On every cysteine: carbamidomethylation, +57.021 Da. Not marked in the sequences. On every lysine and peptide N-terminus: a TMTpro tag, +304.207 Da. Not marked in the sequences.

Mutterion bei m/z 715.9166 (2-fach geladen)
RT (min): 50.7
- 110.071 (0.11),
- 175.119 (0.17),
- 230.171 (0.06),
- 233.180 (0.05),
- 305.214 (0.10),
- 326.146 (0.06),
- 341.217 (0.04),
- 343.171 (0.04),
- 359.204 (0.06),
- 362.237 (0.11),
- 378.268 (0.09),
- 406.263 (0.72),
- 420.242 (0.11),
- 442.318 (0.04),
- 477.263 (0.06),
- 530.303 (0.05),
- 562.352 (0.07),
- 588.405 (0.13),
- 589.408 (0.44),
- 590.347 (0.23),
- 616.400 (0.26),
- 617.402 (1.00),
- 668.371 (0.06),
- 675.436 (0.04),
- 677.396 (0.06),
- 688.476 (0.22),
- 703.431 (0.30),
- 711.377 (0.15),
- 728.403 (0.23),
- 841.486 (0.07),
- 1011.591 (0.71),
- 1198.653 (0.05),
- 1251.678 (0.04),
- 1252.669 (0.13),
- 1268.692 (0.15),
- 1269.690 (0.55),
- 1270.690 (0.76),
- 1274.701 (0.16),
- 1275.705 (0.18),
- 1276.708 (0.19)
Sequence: DGLLPTGLGQR
Posterior probability: 99%
Formula: C56[13C]7H108N16[15N]2O19; Calculated mass: 1429.8214 Da; Share of listed intensity explained: 29%; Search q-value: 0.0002; Organism: Homo sapiens; Observed mass: 1429.819 Da; Residues whose order the peaks leave open: P5-T6, G7-Q10
Fragment annotation:
y1 175.119
y5 530.303
y7 728.403
y8 841.486
y10 1011.591
b1 420.242
b2 477.263
b3 590.347
b4 703.431
y3-17 343.171
y7-17 711.377
a3 562.352
a4 675.436
cleaved tag 305.214

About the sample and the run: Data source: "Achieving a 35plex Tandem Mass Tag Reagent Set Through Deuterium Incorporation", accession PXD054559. The origin of the sample is Homo sapiens. Sample details: material: cells. Protein digestion was performed with trypsin. Dissociation method: HCD.